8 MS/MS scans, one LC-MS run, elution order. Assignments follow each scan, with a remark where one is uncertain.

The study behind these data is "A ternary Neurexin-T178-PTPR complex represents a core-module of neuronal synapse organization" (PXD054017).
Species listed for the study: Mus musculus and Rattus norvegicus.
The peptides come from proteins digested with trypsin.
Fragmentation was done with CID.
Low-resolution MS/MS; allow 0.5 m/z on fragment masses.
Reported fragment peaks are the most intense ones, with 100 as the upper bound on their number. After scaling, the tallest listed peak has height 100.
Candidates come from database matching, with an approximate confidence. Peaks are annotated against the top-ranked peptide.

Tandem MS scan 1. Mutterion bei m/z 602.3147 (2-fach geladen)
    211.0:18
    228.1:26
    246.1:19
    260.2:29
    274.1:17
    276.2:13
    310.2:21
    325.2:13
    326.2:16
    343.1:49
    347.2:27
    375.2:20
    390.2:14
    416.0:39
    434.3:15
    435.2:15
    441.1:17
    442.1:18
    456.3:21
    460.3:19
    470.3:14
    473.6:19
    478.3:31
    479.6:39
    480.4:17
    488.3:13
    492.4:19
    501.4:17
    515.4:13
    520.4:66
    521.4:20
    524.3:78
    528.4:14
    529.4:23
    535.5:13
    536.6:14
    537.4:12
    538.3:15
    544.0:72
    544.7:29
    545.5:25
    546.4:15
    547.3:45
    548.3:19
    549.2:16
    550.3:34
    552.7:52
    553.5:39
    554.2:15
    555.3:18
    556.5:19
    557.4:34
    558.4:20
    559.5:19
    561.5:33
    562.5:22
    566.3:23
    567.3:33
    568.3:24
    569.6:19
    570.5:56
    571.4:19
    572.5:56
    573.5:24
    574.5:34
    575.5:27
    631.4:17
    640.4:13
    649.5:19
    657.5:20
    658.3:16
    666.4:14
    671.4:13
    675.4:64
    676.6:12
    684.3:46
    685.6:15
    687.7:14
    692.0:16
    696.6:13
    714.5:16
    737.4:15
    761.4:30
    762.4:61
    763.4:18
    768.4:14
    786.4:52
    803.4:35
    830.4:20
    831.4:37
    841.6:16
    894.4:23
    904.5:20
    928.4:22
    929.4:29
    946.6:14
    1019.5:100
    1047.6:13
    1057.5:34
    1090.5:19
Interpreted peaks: 276.2 is y2; 347.2 is y3; 460.3 is y4; 547.3 is y5; 274.1 is y5++; 675.4 is y6; 803.4 is y7; 904.5 is y8; 1019.5 is y9; 1090.5 is y10; 529.4 is b5; 928.4 is b9; 1057.5 is b10; 548.3 is y5 isotope; 676.6 is y6 isotope
Proposed peptide: LAS[Formyl]TQQSLAEK - 80%; or LAST[Formyl]QQSLAEK - 5%
Positional isomers that this scan does not fully resolve.

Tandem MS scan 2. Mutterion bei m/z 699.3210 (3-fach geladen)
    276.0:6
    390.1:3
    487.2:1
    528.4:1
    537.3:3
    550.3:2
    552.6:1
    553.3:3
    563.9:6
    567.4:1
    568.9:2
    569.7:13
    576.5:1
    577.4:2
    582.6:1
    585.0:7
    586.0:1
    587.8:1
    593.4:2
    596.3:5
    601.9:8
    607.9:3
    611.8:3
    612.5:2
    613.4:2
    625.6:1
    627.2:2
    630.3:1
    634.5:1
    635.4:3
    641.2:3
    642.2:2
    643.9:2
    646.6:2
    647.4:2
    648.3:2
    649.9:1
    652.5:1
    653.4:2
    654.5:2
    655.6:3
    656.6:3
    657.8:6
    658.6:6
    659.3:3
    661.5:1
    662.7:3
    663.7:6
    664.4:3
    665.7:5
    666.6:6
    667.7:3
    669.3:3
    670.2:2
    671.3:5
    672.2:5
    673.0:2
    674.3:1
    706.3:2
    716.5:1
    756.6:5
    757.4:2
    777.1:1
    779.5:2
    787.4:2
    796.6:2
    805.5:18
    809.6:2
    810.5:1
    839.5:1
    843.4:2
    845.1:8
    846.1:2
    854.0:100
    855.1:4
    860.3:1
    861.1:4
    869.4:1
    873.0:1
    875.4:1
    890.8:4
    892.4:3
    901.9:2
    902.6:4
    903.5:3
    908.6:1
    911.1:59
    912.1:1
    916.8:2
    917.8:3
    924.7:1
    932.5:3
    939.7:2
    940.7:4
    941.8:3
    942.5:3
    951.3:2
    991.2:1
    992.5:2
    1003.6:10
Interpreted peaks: 706.3 is y7; 843.4 is y8; 942.5 is y9; 805.5 is y16++; 854.0 is y17++; 569.7 is y17+++; 911.1 is y18++; 276.0 is b2; 390.1 is b3
Proposed peptide: TC[Propionamide]NPPDAGPMVVHC[Carbamidomethyl]SAGVGR - 75%

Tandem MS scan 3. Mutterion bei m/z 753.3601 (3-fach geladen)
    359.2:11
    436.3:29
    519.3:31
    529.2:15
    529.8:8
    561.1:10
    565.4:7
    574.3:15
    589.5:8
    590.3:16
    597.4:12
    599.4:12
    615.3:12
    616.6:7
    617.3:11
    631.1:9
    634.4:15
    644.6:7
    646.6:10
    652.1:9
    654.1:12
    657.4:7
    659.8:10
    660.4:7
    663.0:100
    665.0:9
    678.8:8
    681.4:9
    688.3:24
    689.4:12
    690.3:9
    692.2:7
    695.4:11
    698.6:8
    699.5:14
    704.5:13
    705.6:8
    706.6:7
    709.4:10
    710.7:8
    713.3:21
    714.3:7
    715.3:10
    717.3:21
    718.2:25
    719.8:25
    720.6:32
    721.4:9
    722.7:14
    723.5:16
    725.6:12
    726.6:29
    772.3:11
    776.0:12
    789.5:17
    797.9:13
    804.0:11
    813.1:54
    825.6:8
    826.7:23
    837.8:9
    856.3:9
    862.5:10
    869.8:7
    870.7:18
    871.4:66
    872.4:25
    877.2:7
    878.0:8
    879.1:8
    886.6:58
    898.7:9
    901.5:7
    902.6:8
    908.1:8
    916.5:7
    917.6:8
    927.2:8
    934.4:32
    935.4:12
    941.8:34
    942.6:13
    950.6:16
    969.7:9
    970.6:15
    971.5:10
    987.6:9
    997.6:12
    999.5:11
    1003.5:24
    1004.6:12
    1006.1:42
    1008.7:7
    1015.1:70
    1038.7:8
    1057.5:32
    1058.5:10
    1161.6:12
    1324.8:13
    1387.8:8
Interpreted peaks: 574.3 is y6; 871.4 is y8; 970.6 is y9; 1057.5 is y10; 529.2 is y10++; 1324.8 is y13; 663.0 is y13++; 720.6 is y14++; 813.1 is y16++; 886.6 is y17++; 950.6 is y18++; 1015.1 is y19++; 359.2 is b3; 934.4 is b8; 1387.8 is b13; 717.3 is y7-NH3; 617.3 is b5-NH3; 916.5 is b8-H2O; 634.4 is b5 or y12++; 872.4 is y8 isotope; 935.4 is b8 isotope; 971.5 is y9 isotope; 1058.5 is y10 isotope
Proposed peptide: TKEQFGQDGPISVHC[Carbamidomethyl]S[Formyl]AGVGR - 80%

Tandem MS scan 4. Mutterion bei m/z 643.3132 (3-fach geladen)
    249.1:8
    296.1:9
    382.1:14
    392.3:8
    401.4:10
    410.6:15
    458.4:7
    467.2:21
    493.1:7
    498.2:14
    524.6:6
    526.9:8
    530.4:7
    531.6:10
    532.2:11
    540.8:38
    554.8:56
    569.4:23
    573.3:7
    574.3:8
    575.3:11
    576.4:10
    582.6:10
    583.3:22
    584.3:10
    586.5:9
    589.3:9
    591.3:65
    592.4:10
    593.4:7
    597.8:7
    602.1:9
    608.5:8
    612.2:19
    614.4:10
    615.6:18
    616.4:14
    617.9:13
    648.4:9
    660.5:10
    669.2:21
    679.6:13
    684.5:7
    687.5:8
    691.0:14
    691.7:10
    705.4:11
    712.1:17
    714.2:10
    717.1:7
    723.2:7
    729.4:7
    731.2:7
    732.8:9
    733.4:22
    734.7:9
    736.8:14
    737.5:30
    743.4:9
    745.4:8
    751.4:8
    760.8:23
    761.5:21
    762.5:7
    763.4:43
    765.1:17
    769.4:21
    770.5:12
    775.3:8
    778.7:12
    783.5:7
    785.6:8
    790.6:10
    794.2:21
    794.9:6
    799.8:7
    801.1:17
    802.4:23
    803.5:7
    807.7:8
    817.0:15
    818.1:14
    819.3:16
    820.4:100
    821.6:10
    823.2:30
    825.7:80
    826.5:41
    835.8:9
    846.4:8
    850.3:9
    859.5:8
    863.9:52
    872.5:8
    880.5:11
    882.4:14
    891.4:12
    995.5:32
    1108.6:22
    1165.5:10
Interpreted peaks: 591.3 is y5; 648.4 is y6; 763.4 is y7; 820.4 is y8; 410.6 is y8++; 467.2 is y9++; 524.6 is y10++; 729.4 is y13++; 733.4 is b6; 880.5 is b7; 995.5 is b8; 498.2 is b8++; 1108.6 is b9; 554.8 is b9++; 1165.5 is b10; 583.3 is b10++; 761.5 is b14++; 891.4 is b16++; 573.3 is y5-H2O; 745.4 is y7-H2O; 458.4 is y9-H2O++; 660.5 is b12-H2O++; 705.4 is a6; 592.4 is y5 isotope
Proposed peptide: GYIHYVFDLGN[Deamidated]GPSLM[Oxidation]K - 85%; or GYIHYVFDLGN[Deamidated]GP[Oxidation]SLMK - 10%
Positional isomers that this scan does not fully resolve.
Precursor error: -0.4 ppm

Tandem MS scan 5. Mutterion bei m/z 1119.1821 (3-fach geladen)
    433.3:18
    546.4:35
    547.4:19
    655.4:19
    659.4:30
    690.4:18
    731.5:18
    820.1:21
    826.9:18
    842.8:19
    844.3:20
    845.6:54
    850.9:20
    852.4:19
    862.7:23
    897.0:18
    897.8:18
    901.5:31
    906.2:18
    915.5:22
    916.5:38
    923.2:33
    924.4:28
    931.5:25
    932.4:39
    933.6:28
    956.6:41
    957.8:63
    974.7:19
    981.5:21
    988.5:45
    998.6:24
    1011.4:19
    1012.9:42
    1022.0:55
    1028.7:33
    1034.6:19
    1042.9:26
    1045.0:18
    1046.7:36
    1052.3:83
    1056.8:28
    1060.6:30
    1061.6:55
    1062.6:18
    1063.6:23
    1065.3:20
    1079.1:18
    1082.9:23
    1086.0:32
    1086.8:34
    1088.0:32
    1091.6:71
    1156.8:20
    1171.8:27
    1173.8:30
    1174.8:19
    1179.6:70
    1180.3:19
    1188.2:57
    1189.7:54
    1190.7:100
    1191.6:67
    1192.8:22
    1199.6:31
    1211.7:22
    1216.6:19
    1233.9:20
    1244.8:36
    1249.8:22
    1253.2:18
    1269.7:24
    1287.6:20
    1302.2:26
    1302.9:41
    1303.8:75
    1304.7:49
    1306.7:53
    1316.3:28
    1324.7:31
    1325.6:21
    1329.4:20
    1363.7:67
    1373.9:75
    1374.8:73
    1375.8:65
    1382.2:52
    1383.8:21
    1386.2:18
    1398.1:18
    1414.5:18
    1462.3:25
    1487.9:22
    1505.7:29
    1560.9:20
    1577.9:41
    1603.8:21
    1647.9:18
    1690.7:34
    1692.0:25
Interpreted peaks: 731.5 is y7; 862.7 is y8; 1034.6 is y10; 1091.6 is y11; 1249.8 is y13; 1306.7 is y14; 1363.7 is y15; 850.9 is y18++; 901.5 is y19++; 957.8 is y20++; 1022.0 is y21++; 1188.2 is y24++; 1244.8 is y25++; 1324.7 is y26++; 1382.2 is y27++; 1462.3 is y28++; 433.3 is b4; 981.5 is b8; 897.0 is b15++; 1082.9 is b20++; 931.5 is b16-H2O++; 1045.0 is b19-H2O++
Proposed peptide: ESESC[Carbamidomethyl]DC[Carbamidomethyl]LQGFQLTHSLGGGTGS[Formyl]GMGTLLISK - 60%; or ESESC[Carbamidomethyl]DC[Carbamidomethyl]LQGFQLTHSLGGGT[Formyl]GSGMGTLLISK - 25%
Positional isomers that this scan does not fully resolve.

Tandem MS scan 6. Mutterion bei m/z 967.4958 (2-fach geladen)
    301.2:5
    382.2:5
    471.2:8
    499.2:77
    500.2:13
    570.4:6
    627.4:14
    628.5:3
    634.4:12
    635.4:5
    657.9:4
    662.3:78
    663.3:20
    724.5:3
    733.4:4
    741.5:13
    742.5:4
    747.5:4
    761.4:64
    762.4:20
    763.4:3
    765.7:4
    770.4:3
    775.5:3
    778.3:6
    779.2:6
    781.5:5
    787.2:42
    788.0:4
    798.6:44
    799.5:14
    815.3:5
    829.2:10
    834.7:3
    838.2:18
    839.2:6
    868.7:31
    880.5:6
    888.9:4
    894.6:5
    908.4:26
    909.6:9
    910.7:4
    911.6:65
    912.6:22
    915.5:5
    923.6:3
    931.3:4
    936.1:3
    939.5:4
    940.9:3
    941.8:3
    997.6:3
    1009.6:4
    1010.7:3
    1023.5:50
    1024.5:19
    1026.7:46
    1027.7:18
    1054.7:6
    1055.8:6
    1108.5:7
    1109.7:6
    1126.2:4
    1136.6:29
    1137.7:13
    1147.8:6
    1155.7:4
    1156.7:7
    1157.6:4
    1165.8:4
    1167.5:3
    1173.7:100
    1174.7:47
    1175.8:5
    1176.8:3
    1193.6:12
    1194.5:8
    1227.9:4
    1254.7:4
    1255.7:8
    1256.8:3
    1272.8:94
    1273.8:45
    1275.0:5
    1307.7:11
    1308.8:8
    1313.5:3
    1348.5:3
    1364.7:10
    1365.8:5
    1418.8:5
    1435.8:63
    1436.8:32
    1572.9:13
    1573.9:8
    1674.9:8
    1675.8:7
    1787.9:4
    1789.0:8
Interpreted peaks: 570.4 is y5; 627.4 is y6; 741.5 is y7; 798.6 is y8; 911.6 is y9; 1026.7 is y10; 1173.7 is y11; 1272.8 is y12; 1435.8 is y13; 1572.9 is y14; 787.2 is y14++; 499.2 is b4; 662.3 is b5; 761.4 is b6; 908.4 is b7; 1023.5 is b8; 1136.6 is b9; 1193.6 is b10; 1307.7 is b11; 1364.7 is b12; 1674.9 is b15; 838.2 is b15++; 1787.9 is b16; 724.5 is y7-NH3; 781.5 is y8-NH3; 1009.6 is y10-NH3; 1155.7 is y11-H2O; 1156.7 is y11-NH3; 1254.7 is y12-H2O; 1255.7 is y12-NH3; 1418.8 is y13-NH3; 471.2 is a4; 634.4 is a5; 733.4 is a6; 880.5 is a7; 500.2 is b4 isotope; 628.5 is y6 isotope; 663.3 is b5 isotope; 742.5 is y7 isotope; 762.4 is b6 isotope; 799.5 is y8 isotope; 909.6 is b7 isotope; 912.6 is y9 isotope; 1024.5 is b8 isotope; 1027.7 is y10 isotope; 1137.7 is b9 isotope; 1157.6 is y11-NH3 isotope; 1174.7 is y11 isotope; 1194.5 is b10 isotope; 1256.8 is y12-NH3 isotope; 1273.8 is y12 isotope; 1308.8 is b11 isotope; 1365.8 is b12 isotope; 1436.8 is y13 isotope; 1573.9 is y14 isotope; 1675.8 is b15 isotope
Proposed peptide: [Formyl]-GYIHYVFDLGNGPNVIK - 80%

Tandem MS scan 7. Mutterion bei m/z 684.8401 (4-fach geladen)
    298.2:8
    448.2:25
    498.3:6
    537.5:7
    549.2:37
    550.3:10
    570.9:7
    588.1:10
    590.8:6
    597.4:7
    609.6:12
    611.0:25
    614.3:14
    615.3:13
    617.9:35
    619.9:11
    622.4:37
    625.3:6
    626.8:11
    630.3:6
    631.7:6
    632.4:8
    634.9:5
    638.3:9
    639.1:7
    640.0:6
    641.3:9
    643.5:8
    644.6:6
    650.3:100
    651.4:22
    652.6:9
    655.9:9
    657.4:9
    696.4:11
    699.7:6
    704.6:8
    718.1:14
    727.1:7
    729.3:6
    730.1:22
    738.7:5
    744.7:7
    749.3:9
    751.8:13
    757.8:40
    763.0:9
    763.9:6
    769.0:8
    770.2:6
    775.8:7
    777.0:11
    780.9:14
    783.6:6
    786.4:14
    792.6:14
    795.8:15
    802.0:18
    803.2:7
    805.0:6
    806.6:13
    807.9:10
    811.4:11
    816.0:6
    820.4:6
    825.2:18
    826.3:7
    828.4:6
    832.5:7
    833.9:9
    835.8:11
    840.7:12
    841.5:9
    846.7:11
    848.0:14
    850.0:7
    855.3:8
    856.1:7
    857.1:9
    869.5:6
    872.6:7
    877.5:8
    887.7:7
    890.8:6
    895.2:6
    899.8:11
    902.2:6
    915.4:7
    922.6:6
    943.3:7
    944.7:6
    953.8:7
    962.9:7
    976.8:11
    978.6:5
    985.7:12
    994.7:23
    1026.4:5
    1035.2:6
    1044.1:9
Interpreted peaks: 448.2 is y3; 549.2 is y4; 650.3 is y5; 749.3 is y6; 806.6 is y7; 807.9 is y22+++; 792.6 is b15++; 857.1 is b16++; 994.7 is b19++; 1044.1 is b20++; 632.4 is y5-H2O; 298.2 is b3-H2O; 550.3 is y4 isotope; 651.4 is y5 isotope
Proposed peptide: LTTPTYGDLNHLVSAT[Formyl]MSGVTTC[Carbamidomethyl]LR - 30%; or LTTPTYGDLNHLVSATMS[Formyl]GVTTC[Carbamidomethyl]LR - 20%; or LTTPTYGDLNHLVS[Formyl]ATMSGVTTC[Carbamidomethyl]LR - 15%; or LTTPT[Formyl]YGDLNHLVSATMSGVTTC[Carbamidomethyl]LR - 5%
Positional isomers that this scan does not fully resolve.

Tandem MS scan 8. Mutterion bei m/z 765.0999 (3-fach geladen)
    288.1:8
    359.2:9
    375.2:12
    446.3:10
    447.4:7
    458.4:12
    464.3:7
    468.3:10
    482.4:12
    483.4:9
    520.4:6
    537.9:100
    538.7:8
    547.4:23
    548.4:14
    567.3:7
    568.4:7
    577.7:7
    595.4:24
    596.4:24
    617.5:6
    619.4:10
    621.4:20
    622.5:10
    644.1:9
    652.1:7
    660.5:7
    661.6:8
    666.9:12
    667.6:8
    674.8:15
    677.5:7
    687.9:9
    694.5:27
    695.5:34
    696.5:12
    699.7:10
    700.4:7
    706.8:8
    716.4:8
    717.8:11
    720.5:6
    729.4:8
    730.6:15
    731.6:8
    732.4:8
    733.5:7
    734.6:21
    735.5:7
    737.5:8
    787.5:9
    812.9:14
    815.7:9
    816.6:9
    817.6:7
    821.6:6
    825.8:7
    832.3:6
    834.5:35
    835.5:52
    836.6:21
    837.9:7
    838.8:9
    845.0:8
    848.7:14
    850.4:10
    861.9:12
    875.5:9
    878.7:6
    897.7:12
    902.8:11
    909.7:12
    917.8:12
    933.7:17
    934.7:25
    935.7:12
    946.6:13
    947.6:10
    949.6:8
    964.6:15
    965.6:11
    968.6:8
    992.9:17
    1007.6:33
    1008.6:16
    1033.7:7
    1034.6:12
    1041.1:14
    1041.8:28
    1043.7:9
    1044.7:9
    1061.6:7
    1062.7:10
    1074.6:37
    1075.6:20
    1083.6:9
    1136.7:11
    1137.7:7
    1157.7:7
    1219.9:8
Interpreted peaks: 288.1 is y2; 359.2 is y3; 458.4 is y4; 621.4 is y5; 848.7 is y7; 1074.6 is y9; 537.9 is y9++; 787.5 is y14++; 837.9 is y15++; 992.9 is y18++; 1041.1 is y19++; 520.4 is b5; 619.4 is b6; 720.5 is b7; 946.6 is b9; 1033.7 is b10; 1219.9 is b12; 732.4 is y6-NH3; 622.5 is y5 isotope; 947.6 is b9 isotope; 1075.6 is y9 isotope
Proposed peptide: [Formyl]-LAPPLVTLLSGEPEVQYVALR - 85%
Precursor error: +2.2 ppm